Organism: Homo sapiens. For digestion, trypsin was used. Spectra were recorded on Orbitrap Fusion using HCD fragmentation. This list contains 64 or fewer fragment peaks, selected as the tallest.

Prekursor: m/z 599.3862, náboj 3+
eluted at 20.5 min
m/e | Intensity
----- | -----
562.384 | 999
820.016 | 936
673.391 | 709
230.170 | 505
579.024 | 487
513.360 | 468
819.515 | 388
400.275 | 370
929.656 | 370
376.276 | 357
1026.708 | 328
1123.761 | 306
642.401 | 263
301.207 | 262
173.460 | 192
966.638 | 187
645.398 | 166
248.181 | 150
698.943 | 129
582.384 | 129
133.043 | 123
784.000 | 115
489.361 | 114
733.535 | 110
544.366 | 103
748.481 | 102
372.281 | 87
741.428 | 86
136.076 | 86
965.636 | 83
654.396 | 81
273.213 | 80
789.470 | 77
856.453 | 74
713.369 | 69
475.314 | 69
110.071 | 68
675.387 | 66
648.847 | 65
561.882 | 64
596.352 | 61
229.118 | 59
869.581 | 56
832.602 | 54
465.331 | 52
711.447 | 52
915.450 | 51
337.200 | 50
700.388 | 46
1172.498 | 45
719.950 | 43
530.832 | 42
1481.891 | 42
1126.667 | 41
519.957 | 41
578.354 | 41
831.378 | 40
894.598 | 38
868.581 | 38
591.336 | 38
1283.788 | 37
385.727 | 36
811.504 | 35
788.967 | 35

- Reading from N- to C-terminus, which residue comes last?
  It is lysine (K).

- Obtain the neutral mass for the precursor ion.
  1795.137 Da, calculated as (m/z − 1.00728) × 3.

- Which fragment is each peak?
  immonium C(cam)	133.04
cleaved tag	230.17
a1	273.21
b1	301.21
a2	372.28
y1	376.28
b2	400.28
y4^2	465.33
b3	513.36
y6^2	562.38
y7^2	642.40
a4	645.40
b4	673.39
y8^2	698.94
y2	733.54
y9^2	748.48
y3	832.60
y4	929.66
y5	1026.71
y6	1123.76
y7	1283.79

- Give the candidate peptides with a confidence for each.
  [+229.1629]-AVLC[+57.0215]PPPVK[+229.1629]K[+229.1629]
Match probability: 0.99

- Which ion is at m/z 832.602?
  At m/z 832.602: y3, corresponding to the last 3 residues (VKK), charge 1+.

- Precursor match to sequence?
  Since the calculated m/z is 599.3860, the error works out to +0.3 ppm.

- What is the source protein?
  Ras-related C3 botulinum toxin substrate 1 (RAC1, P63000), residues 175 to 184; it is shared, with other genes numbering 1.

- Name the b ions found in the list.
  b1, b2, b3 and b4.